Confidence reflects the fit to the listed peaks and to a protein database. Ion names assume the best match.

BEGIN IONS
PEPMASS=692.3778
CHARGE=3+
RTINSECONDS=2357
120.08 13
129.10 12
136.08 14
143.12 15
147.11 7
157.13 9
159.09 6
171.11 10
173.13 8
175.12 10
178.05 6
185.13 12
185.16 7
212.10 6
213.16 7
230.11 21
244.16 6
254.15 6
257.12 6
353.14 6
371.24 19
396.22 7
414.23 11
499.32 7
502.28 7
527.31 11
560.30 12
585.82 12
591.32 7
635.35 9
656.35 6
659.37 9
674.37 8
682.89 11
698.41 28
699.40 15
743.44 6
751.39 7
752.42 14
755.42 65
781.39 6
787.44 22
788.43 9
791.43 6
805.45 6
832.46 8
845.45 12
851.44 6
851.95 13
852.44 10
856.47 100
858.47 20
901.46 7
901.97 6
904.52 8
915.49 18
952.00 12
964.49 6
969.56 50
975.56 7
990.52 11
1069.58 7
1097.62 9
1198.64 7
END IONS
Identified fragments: 147.11 y1 +K; 560.30 y6; 659.37 y7 +V; 787.44 y9 +GA; 858.47 y10 +A; 915.49 y11 +G; 171.11 b2 +IG; 805.45 b8; 904.52 b9 +V; 975.56 b10 +A; 129.10 y1-H2O; 674.37 b7-H2O; 143.12 a2
Rank 1: IGGDIHVLVAGQGAGAVAEAAAK - highly likely, 90%
Elemental formula: C90H151N27O29; Theoretical neutral mass: 2074.1171 Da; Mass error: -2.7 ppm; Cleavages seen: 10 of 22; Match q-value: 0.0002; Precursor neutral mass: 2074.112 Da; Order taken from the database: I1-G2, G3-L8, G11-Q12, G15-A16, A18-A22
Another precursor seems to contribute: LATQLTGPVMPVR (2+), giving 175.12 y1; 185.13 b2; 371.24 y3; 414.23 b4; 502.28 y4; 755.42 y7; 856.47 y8; 969.56 y9

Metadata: The protease here was trypsin. Instrument and fragmentation method: LTQ Orbitrap Elite, HCD.